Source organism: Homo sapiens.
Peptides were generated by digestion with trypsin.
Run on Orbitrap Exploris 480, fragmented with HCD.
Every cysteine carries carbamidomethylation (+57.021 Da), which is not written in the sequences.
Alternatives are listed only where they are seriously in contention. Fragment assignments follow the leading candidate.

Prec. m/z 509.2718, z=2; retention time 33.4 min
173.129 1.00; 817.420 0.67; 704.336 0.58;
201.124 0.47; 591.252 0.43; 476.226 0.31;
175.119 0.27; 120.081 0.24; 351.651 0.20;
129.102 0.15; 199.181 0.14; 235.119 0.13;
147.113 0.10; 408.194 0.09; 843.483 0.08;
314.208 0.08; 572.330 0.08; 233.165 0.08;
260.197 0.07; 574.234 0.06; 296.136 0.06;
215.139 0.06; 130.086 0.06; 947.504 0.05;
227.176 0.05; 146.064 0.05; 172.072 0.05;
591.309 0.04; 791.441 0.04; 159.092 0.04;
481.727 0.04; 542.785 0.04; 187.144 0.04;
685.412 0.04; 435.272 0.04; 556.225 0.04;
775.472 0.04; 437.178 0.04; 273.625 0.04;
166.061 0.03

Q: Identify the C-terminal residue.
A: That is arginine (R).

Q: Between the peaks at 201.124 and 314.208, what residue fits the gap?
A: The residue mass of leucine or isoleucine (L/I) is 113.084, which matches the gap of 113.084.

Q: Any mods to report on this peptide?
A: Negative.

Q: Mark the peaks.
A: 175.119: y1; 476.226: y3; 591.252: y4; 704.336: y5; 817.420: y6; 201.124: b2; 314.208: b3; 173.129: a2; 199.181: internal-LL-CO; 227.176: internal-LL; 159.092: immonium W

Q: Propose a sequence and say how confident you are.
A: SLLLDWDR - 0.99

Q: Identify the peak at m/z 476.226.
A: At m/z 476.226 the ion is y3, which denotes the last 3 residues (WDR), charge 1+.

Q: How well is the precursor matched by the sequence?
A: The error is 0.0 ppm, given a calculated m/z of 509.2718.

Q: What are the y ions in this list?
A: y1, y3, y4, y5 and y6.